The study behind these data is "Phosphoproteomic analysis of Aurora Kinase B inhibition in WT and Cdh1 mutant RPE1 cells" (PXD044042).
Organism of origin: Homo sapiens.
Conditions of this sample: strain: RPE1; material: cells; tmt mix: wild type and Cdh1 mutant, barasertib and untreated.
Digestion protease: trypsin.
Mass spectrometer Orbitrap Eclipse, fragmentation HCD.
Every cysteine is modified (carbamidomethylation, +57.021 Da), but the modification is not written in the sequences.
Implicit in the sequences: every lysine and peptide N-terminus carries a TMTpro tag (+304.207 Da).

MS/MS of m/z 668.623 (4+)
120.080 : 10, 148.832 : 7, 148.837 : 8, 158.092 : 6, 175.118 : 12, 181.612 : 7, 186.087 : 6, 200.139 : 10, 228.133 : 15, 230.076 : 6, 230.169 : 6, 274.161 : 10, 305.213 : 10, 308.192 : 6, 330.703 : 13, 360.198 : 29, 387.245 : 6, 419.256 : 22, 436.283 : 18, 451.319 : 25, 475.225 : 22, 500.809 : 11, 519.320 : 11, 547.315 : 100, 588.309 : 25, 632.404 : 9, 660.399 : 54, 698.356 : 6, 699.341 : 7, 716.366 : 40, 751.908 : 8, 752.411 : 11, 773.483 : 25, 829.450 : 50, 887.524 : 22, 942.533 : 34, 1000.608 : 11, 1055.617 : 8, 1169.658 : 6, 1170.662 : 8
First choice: NQILNLTTDNANILLQIDNAR
Match probability: 99%
PTMs: only the fixed ones
Chemical formula: C108[13C]7H196N32[15N]2O38
Intensity explained: 79%
Bonds covered: 15 of 20
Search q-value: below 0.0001
Source protein: Keratin, type I cytoskeletal 10 (KRT10, P13645)
Residues: 208-228
Taxon: Homo sapiens
Precursor neutral mass: 2670.463 Da
Peak identities:
120.080 : 10 (?), 148.832 : 7 (?), 148.837 : 8 (?), 158.092 : 6 (y1-NH3+), 175.118 : 12 (y1+), 181.612 : 7 (?), 186.087 : 6 (internal NA), 200.139 : 10 (internal LN-CO), 228.133 : 15 (internal LN), 230.076 : 6 (internal DN), 230.169 : 6 (?), 274.161 : 10 (?), 305.213 : 10 (intact tag), 308.192 : 6 (?), 330.703 : 13 (?), 360.198 : 29 (y3+), 387.245 : 6 (?), 419.256 : 22 (b1+), 436.283 : 18 (?), 451.319 : 25 (?), 475.225 : 22 (y4+), 500.809 : 11 (?), 519.320 : 11 (a2+), 547.315 : 100 (b2+), 588.309 : 25 (y5+), 632.404 : 9 (a3+), 660.399 : 54 (b3+), 698.356 : 6 (y6-H2O+), 699.341 : 7 (y6-NH3+), 716.366 : 40 (y6+), 751.908 : 8 (?), 752.411 : 11 (?), 773.483 : 25 (b4+), 829.450 : 50 (y7+), 887.524 : 22 (b5+), 942.533 : 34 (y8+), 1000.608 : 11 (b6+), 1055.617 : 8 (y9+), 1169.658 : 6 (y10+), 1170.662 : 8 (y10+ isotope)